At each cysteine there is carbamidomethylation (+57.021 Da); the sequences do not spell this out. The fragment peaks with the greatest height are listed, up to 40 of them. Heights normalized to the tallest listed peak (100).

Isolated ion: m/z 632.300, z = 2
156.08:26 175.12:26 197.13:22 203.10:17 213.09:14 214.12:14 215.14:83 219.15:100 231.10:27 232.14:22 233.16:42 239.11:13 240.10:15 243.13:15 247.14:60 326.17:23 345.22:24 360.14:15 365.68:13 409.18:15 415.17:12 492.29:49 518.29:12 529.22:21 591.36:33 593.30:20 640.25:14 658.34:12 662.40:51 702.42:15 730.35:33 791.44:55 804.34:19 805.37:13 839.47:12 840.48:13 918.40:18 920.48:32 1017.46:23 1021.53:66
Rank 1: FVVNFQNCVH
Assignment confidence: 0.99
Formula: C57H82N16O15S
Intensity explained: 25%
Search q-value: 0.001
Protein: Electron transfer flavoprotein-ubiquinone oxidoreductase (SPO0316, Q5LXA0)
Species: Ruegeria pomeroyi
Termini: one end was not made by the enzyme
Peak assignments:
ion	m/z
y1	156.08
a2	219.15
b2	247.14
y3	415.17
y4	529.22
y5-NH3	640.25
y6	804.34
y8	1017.46

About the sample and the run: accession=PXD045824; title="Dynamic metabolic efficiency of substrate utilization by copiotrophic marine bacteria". Species in the dataset: Alteromonas macleodii and Ruegeria pomeroyi DSS-3. Recorded for this sample: strain: DSS-3; material: cells; medium: acetate. Protease for the digest: trypsin. Data acquired on Orbitrap Fusion.